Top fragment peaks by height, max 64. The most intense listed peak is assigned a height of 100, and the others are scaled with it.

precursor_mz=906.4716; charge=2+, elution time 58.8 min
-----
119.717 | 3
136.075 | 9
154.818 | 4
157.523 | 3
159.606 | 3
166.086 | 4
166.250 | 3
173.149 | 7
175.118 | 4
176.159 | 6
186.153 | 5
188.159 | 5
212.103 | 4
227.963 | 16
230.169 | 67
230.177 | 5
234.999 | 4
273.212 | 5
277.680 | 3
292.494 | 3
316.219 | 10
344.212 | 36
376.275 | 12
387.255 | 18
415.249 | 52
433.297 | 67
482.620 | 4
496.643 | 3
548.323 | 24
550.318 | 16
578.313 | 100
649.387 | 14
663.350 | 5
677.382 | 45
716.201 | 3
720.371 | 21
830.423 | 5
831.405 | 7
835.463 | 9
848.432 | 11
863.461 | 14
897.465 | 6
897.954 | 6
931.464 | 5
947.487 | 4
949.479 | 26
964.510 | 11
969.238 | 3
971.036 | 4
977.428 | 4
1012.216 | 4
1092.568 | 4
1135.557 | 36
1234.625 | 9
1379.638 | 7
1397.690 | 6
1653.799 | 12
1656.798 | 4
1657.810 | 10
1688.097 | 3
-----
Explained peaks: 376.28 -> y1+ | 433.30 -> y2+ | 548.32 -> y3+ | 663.35 -> y4+ | 720.37 -> y5+ | 848.43 -> y6+ | 949.48 -> y7+ | 1135.56 -> y8+ | 1234.63 -> y9+ | 1397.69 -> y10+ | 344.21 -> b1+ | 415.25 -> b2+ | 578.31 -> b3+ | 677.38 -> b4+ | 863.46 -> b5+ | 964.51 -> b6+ | 1092.57 -> b7+ | 1379.64 -> b10+ | 830.42 -> y6-H2O+ | 831.41 -> y6-NH3+ | 931.46 -> y7-H2O+ | 947.49 -> b6-NH3+ | 316.22 -> a1+ | 387.26 -> a2+ | 550.32 -> a3+ | 649.39 -> a4+ | 835.46 -> a5+ | 897.47 -> precursor-H2O++ | 897.95 -> precursor-NH3++ | 136.08 -> imm. Y | 230.17 -> cleaved tag
Match: [TMT6plex]-NAYVWTQGDDGK[TMT6plex]
ID confidence: 99%
Molecular formula: C75[13C]8H124N18[15N]2O25; Calculated mass: 1810.9256 Da; Error: +1.7 ppm; Explained intensity: 82%; Taxon: Drosophila melanogaster; Measured neutral mass: 1810.929 Da; Residues whose order the peaks leave open: none

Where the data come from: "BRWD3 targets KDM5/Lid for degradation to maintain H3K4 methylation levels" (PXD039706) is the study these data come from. Sample species: Drosophila melanogaster. The protease used was trypsin. MS2 spectra: HCD, acquired on Orbitrap Fusion.